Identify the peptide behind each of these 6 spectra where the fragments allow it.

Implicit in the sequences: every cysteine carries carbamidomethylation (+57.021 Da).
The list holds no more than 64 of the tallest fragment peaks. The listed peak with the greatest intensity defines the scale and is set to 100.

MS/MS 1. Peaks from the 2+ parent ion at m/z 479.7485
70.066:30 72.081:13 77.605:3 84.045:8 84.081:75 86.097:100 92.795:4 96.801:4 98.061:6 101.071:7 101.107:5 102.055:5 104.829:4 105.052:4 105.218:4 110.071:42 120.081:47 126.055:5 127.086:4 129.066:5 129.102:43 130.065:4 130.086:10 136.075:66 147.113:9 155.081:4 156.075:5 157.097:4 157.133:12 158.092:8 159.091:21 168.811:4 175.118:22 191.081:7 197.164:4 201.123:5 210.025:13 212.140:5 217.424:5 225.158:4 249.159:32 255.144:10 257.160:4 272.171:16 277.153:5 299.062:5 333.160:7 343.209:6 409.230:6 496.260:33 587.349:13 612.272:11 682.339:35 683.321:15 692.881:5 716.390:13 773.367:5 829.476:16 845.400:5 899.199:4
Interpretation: LYWSHPR
Conf.: very high, 99%
Formula: C46H63N13O10; Explained intensity: 50%; Specificity: one end was not made by the enzyme
Marked peaks:
70.066 30 P immonium
72.081 13 unassigned
77.605 3 unassigned
84.045 8 unassigned
84.081 75 unassigned
86.097 100 L/I immonium
92.795 4 unassigned
96.801 4 unassigned
98.061 6 unassigned
101.071 7 unassigned
101.107 5 unassigned
102.055 5 unassigned
104.829 4 unassigned
105.052 4 unassigned
105.218 4 unassigned
110.071 42 H immonium
120.081 47 unassigned
126.055 5 unassigned
127.086 4 unassigned
129.066 5 unassigned
129.102 43 unassigned
130.065 4 unassigned
130.086 10 unassigned
136.075 66 Y immonium
147.113 9 unassigned
155.081 4 unassigned
156.075 5 unassigned
157.097 4 unassigned
157.133 12 unassigned
158.092 8 y1-NH3
159.091 21 W immonium
168.811 4 unassigned
175.118 22 y1
191.081 7 unassigned
197.164 4 unassigned
201.123 5 unassigned
210.025 13 unassigned
212.140 5 unassigned
217.424 5 unassigned
225.158 4 unassigned
249.159 32 a2
255.144 10 y2-NH3
257.160 4 unassigned
272.171 16 y2
277.153 5 b2
299.062 5 unassigned
333.160 7 y5-NH3++
343.209 6 unassigned
409.230 6 y3
496.260 33 y4
587.349 13 unassigned
612.272 11 unassigned
682.339 35 y5
683.321 15 unassigned
692.881 5 unassigned
716.390 13 unassigned
773.367 5 unassigned
829.476 16 unassigned
845.400 5 y6
899.199 4 unassigned

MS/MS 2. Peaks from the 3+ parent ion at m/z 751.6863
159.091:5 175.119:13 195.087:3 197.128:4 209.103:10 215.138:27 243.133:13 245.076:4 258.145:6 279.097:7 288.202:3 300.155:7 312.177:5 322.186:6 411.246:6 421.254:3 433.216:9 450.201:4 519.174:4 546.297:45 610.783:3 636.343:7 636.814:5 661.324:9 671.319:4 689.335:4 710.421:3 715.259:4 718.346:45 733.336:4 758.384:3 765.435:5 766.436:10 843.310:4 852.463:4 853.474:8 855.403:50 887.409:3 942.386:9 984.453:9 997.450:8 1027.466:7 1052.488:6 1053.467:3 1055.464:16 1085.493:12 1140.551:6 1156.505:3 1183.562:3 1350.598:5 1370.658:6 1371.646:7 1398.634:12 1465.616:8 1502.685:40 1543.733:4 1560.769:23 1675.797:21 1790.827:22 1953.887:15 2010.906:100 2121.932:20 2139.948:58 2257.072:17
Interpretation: IEGYDDQVLITEHGDLGNSR and a sodium ion in place of a proton (+21.982 Da), position not fixed by the fragments
Conf.: high, 90%
Marked peaks:
159.091 5 unassigned
175.119 13 y1
195.087 3 internal HG
197.128 4 unassigned
209.103 10 unassigned
215.138 27 a2
243.133 13 b2
245.076 4 unassigned
258.145 6 unassigned
279.097 7 internal YD
288.202 3 unassigned
300.155 7 b3
312.177 5 unassigned
322.186 6 unassigned
411.246 6 unassigned
421.254 3 unassigned
433.216 9 y4
450.201 4 unassigned
519.174 4 unassigned
546.297 45 y5
610.783 3 unassigned
636.343 7 unassigned
636.814 5 unassigned
661.324 9 y6
671.319 4 unassigned
689.335 4 unassigned
710.421 3 unassigned
715.259 4 b6
718.346 45 y7
733.336 4 unassigned
758.384 3 unassigned
765.435 5 unassigned
766.436 10 unassigned
843.310 4 b7
852.463 4 unassigned
853.474 8 unassigned
855.403 50 y8
887.409 3 y16-NH3++
942.386 9 b8
984.453 9 y9
997.450 8 y18-NH3++
1027.466 7 a9
1052.488 6 unassigned
1053.467 3 unassigned
1055.464 16 b9
1085.493 12 y10
1140.551 6 unassigned
1156.505 3 unassigned
1183.562 3 unassigned
1350.598 5 unassigned
1370.658 6 unassigned
1371.646 7 unassigned
1398.634 12 b12
1465.616 8 unassigned
1502.685 40 unassigned
1543.733 4 unassigned
1560.769 23 unassigned
1675.797 21 y15
1790.827 22 y16
1953.887 15 y17
2010.906 100 y18
2121.932 20 y19-H2O
2139.948 58 y19
2257.072 17 unassigned

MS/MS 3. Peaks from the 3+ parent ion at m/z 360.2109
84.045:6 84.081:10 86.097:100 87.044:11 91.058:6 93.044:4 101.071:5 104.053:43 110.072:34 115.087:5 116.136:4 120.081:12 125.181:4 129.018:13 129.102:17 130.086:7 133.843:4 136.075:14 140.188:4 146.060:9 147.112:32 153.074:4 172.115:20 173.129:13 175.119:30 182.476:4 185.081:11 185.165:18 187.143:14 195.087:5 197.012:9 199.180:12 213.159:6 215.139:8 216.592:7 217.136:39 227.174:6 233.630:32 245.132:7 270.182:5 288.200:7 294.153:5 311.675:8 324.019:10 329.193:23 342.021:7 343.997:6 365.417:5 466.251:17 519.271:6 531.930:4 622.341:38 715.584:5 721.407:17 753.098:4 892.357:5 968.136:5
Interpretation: MLLVGVHGPR
Conf.: very high, 99%
Formula: C48H83N15O11S; Explained intensity: 58%; Specificity: one end was not made by the enzyme
Marked peaks:
84.045 6 unassigned
84.081 10 unassigned
86.097 100 L/I immonium
87.044 11 unassigned
91.058 6 unassigned
93.044 4 unassigned
101.071 5 unassigned
104.053 43 M immonium
110.072 34 H immonium
115.087 5 unassigned
116.136 4 unassigned
120.081 12 unassigned
125.181 4 unassigned
129.018 13 unassigned
129.102 17 unassigned
130.086 7 unassigned
133.843 4 unassigned
136.075 14 unassigned
140.188 4 unassigned
146.060 9 unassigned
147.112 32 unassigned
153.074 4 unassigned
172.115 20 unassigned
173.129 13 unassigned
175.119 30 y1
182.476 4 unassigned
185.081 11 unassigned
185.165 18 internal LV-CO
187.143 14 unassigned
195.087 5 internal HG
197.012 9 unassigned
199.180 12 internal LL-CO
213.159 6 internal LV
215.139 8 unassigned
216.592 7 unassigned
217.136 39 a2
227.174 6 internal LL
233.630 32 y4++
245.132 7 b2
270.182 5 internal LVG
288.200 7 unassigned
294.153 5 internal GVH
311.675 8 y6++
324.019 10 unassigned
329.193 23 y3
342.021 7 unassigned
343.997 6 unassigned
365.417 5 unassigned
466.251 17 y4
519.271 6 unassigned
531.930 4 unassigned
622.341 38 y6
715.584 5 unassigned
721.407 17 y7
753.098 4 unassigned
892.357 5 unassigned
968.136 5 unassigned

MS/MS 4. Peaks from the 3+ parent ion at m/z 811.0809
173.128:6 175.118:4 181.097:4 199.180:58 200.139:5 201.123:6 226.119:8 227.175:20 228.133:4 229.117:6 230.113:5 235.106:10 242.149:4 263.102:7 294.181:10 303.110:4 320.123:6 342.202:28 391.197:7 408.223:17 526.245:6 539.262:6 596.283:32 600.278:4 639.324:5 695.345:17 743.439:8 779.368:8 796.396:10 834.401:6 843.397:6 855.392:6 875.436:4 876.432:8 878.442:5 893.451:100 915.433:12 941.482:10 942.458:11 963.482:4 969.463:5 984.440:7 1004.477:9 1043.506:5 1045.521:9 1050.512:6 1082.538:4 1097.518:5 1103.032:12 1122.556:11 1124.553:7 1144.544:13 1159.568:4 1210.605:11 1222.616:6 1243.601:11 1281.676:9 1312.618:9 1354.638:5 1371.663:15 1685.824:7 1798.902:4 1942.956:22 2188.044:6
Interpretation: no peptide assigned

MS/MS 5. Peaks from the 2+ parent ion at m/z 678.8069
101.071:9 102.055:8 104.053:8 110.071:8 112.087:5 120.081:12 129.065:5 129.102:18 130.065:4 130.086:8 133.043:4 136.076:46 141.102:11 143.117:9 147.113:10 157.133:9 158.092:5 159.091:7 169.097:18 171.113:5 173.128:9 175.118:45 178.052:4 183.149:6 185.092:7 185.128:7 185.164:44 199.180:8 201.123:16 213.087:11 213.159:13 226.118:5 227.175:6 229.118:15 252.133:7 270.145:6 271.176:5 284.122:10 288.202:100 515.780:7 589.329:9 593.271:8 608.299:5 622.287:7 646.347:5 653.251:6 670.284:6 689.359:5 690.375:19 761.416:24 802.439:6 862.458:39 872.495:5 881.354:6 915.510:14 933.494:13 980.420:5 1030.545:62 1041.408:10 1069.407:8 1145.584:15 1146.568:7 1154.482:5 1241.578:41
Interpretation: DLMVGDEASELR and a sodium ion in place of a proton (+21.982 Da), position not fixed by the fragments
Conf.: low, 40%
Runners-up: something else - low, 60%
Marked peaks:
101.071 9 unassigned
102.055 8 E immonium
104.053 8 M immonium
110.071 8 unassigned
112.087 5 R-NH3 immonium
120.081 12 unassigned
129.065 5 unassigned
129.102 18 unassigned
130.065 4 unassigned
130.086 8 unassigned
133.043 4 unassigned
136.076 46 unassigned
141.102 11 unassigned
143.117 9 unassigned
147.113 10 unassigned
157.133 9 unassigned
158.092 5 y1-NH3
159.091 7 unassigned
169.097 18 unassigned
171.113 5 unassigned
173.128 9 unassigned
175.118 45 y1
178.052 4 unassigned
183.149 6 unassigned
185.092 7 unassigned
185.128 7 unassigned
185.164 44 unassigned
199.180 8 unassigned
201.123 16 a2
213.087 11 unassigned
213.159 13 unassigned
226.118 5 unassigned
227.175 6 unassigned
229.118 15 b2
252.133 7 unassigned
270.145 6 unassigned
271.176 5 y2-NH3
284.122 10 unassigned
288.202 100 y2
515.780 7 unassigned
589.329 9 unassigned
593.271 8 unassigned
608.299 5 unassigned
622.287 7 unassigned
646.347 5 unassigned
653.251 6 b6
670.284 6 unassigned
689.359 5 unassigned
690.375 19 unassigned
761.416 24 unassigned
802.439 6 unassigned
862.458 39 unassigned
872.495 5 unassigned
881.354 6 y8-NH3
915.510 14 unassigned
933.494 13 unassigned
980.420 5 y9-NH3
1030.545 62 unassigned
1041.408 10 a10
1069.407 8 b10
1145.584 15 unassigned
1146.568 7 unassigned
1154.482 5 unassigned
1241.578 41 y11

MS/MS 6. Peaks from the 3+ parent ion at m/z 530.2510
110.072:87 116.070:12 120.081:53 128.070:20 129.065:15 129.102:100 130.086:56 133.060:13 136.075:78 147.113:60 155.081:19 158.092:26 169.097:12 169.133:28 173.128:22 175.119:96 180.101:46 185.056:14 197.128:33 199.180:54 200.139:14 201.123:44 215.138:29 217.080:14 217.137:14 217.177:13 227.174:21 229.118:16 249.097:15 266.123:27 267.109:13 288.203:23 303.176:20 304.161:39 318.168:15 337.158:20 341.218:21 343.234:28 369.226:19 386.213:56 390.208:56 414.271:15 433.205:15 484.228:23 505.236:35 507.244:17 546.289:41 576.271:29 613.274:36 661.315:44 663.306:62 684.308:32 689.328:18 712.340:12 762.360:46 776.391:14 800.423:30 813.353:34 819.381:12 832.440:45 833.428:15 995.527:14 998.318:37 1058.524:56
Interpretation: HQAFEAELSAN[+0.9840]QSR
Conf.: very high, 98%
Formula: C66H101N21O25; Explained intensity: 32%
Marked peaks:
110.072 87 H immonium
116.070 12 unassigned
120.081 53 F immonium
128.070 20 unassigned
129.065 15 unassigned
129.102 100 unassigned
130.086 56 unassigned
133.060 13 unassigned
136.075 78 unassigned
147.113 60 unassigned
155.081 19 unassigned
158.092 26 y1-NH3
169.097 12 unassigned
169.133 28 unassigned
173.128 22 unassigned
175.119 96 y1
180.101 46 unassigned
185.056 14 unassigned
197.128 33 unassigned
199.180 54 unassigned
200.139 14 unassigned
201.123 44 unassigned
215.138 29 unassigned
217.080 14 unassigned
217.137 14 unassigned
217.177 13 unassigned
227.174 21 unassigned
229.118 16 unassigned
249.097 15 b2-NH3
266.123 27 b2
267.109 13 unassigned
288.203 23 unassigned
303.176 20 unassigned
304.161 39 unassigned
318.168 15 unassigned
337.158 20 b3
341.218 21 unassigned
343.234 28 unassigned
369.226 19 unassigned
386.213 56 unassigned
390.208 56 y3
414.271 15 unassigned
433.205 15 unassigned
484.228 23 b4
505.236 35 y4
507.244 17 b9++
546.289 41 unassigned
576.271 29 y5
613.274 36 b5
661.315 44 unassigned
663.306 62 y6
684.308 32 b6
689.328 18 unassigned
712.340 12 unassigned
762.360 46 unassigned
776.391 14 y7
800.423 30 unassigned
813.353 34 b7
819.381 12 unassigned
832.440 45 unassigned
833.428 15 unassigned
995.527 14 unassigned
998.318 37 unassigned
1058.524 56 unassigned

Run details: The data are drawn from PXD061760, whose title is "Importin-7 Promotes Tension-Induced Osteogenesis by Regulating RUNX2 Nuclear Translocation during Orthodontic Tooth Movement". Taxonomy: Rattus norvegicus. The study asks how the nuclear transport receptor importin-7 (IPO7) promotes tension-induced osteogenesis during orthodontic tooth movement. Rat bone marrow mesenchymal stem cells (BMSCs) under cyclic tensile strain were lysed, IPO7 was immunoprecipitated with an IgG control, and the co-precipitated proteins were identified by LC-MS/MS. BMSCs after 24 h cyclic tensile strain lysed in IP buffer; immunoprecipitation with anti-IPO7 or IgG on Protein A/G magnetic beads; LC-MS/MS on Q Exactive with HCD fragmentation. enzyme=trypsin. Measurements were performed with Q Exactive as the instrument. The software merged each recognised isotope cluster into one peak at charge 1.